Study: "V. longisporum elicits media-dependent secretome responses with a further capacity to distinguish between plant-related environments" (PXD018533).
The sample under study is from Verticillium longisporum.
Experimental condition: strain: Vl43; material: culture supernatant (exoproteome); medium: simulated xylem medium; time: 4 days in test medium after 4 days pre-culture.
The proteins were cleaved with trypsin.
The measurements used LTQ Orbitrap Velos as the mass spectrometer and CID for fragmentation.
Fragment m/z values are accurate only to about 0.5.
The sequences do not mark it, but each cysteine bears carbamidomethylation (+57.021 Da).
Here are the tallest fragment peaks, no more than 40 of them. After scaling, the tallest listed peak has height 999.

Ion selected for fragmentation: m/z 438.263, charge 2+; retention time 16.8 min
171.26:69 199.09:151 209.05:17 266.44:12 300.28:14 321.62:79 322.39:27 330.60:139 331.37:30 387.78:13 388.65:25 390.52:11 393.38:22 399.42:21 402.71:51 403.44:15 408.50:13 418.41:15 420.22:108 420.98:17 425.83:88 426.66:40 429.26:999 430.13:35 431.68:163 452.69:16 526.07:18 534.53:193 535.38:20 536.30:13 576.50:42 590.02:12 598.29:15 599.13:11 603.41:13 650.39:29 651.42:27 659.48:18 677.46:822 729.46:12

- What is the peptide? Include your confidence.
  VVTSTGALK
P(correct): 0.98

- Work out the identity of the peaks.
  a2 (171.26), b2 (199.09), y7-18^2 (330.60), y3 (331.37), precursor-18^2 (429.26), y6 (576.50), y7 (677.46)